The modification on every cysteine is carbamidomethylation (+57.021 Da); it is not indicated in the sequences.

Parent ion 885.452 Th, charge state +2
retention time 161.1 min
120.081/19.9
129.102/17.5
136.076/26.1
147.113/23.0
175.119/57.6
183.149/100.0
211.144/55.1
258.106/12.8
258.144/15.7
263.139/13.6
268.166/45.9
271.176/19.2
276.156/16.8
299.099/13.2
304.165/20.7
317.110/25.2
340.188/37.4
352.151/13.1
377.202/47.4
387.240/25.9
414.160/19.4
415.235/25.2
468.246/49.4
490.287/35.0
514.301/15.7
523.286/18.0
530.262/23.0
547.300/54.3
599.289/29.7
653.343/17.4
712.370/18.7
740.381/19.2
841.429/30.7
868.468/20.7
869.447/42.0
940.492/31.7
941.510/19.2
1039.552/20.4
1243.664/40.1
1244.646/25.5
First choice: DSNPLGFVVTSYLTEK (99%)
Modifications: none
Formula: C80H124N18O27
Theoretical neutral mass: 1768.8883 Da
Intensity explained: 46%
Bonds covered: 12 of 15
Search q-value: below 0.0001
Source protein: Conjugal transfer protein (pilX8, B1VJ53)
Location: 216-231
Organism: Proteus mirabilis
Residues whose order the peaks leave open: D1-N3, G6-F7
What each peak is: {"y1": 147.113, "y2": 276.156, "y3": 377.202, "y4": 490.287, "y5": 653.343, "y6": 740.381, "y7": 841.429, "y8": 940.492, "y9": 1039.552, "y11": 1243.664, "b3": 317.110, "b4": 414.160, "y1-H2O": 129.102, "y2-H2O": 258.144, "b3-H2O": 299.099, "internal-PLG": 268.166, "internal-GFV": 304.165, "internal-TSY": 352.151, "internal-PLGF": 415.235, "internal-PLGFV": 514.301, "Imm-F": 120.081, "Imm-Y": 136.076}

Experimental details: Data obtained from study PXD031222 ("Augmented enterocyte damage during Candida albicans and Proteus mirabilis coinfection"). The study covers Candida albicans and Proteus mirabilis HI4320. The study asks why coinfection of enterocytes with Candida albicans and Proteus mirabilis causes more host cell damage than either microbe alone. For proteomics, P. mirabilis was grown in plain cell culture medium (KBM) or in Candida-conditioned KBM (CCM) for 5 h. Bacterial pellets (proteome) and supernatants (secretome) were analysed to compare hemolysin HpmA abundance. Conditions of this sample: strain: HI4320; medium: KBM cell culture medium; treatment: none (unconditioned medium); time: 5 h. Enzyme: trypsin. These spectra were measured on Q Exactive HF.